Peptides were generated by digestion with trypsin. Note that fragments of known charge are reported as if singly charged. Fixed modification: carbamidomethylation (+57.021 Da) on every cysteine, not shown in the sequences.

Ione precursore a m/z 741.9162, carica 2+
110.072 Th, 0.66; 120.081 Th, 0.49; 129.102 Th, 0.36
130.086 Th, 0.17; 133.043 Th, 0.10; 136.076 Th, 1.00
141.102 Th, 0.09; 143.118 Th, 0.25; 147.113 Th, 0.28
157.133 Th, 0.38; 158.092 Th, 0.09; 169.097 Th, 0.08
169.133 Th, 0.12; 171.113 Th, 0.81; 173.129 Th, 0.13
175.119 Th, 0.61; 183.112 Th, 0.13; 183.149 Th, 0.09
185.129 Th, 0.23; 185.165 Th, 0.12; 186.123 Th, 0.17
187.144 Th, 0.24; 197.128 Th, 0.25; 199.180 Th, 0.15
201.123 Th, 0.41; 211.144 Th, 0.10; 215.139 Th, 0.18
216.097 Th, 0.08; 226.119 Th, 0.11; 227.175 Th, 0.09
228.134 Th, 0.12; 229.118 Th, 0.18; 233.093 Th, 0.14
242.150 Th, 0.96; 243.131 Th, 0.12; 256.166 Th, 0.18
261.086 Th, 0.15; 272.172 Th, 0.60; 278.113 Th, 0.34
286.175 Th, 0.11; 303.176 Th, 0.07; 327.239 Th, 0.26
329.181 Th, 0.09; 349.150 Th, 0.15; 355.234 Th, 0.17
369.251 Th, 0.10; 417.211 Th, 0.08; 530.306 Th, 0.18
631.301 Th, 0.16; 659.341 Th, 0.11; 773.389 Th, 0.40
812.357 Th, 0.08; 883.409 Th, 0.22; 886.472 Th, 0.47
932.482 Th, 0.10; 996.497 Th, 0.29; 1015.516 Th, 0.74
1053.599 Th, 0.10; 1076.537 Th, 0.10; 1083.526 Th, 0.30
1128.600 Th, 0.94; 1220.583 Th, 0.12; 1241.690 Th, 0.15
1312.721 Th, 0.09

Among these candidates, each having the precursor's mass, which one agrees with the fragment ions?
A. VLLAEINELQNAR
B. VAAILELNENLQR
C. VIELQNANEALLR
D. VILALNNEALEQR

It is B, VAAILELNENLQR.

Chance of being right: 0.99
Matched peaks: b3 (242.150), y9 (1128.600), b2 (171.113), y8 (1015.516), y1 (175.119), y7 (886.472), y6 (773.389), a4 (327.239), a2 (143.118), y4 (530.306), internal-AAI (256.166), b4 (355.234), y10 (1241.690), y5 (659.341), internal-AAIL (369.251), y1-NH3 (158.092), y11 (1312.721), y2 (303.176)